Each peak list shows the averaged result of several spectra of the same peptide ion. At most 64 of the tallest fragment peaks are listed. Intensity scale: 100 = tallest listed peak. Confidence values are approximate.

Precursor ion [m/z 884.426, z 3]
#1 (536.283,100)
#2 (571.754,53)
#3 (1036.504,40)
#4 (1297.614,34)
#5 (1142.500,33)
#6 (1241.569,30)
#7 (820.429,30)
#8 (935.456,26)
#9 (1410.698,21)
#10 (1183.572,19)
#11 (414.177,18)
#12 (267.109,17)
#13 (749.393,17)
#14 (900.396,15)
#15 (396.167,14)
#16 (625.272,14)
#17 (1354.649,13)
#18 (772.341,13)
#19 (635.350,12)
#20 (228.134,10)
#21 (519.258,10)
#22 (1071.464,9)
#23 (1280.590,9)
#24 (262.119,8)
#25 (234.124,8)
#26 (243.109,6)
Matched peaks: 536.283 (y(4)); 635.350 (y(5)); 749.393 (y(6)); 820.429 (y(7)); 935.456 (y(8)); 1036.504 (y(9)); 1183.572 (y(10)); 1297.614 (y(11)); 1410.698 (y(12)); 267.109 (b(2)); 414.177 (b(3)); 625.272 (b(5)); 772.341 (b(6)); 900.396 (b(7)); 1071.464 (b(9)); 1142.500 (b(10)); 571.754 (b(10)++); 1241.569 (b(11)); 1354.649 (b(12)); 519.258 (y(4)-NH3); 1280.590 (y(11)-NH3); 396.167 (b(3)-H2O); 228.134 (int IN); 234.124 (int NF-CO); 243.109 (int GNA); 262.119 (int NF)
Proposed peptide: HEFPNFQGNAVINFTDANVPYTR, probability 99%
Formula: C120H171N33O36 | Protein match: UDP-galactopyranose mutase (glf, P37747) | Species: Escherichia coli

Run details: Sample species: Escherichia coli. For these spectra the fragmentation method was HCD.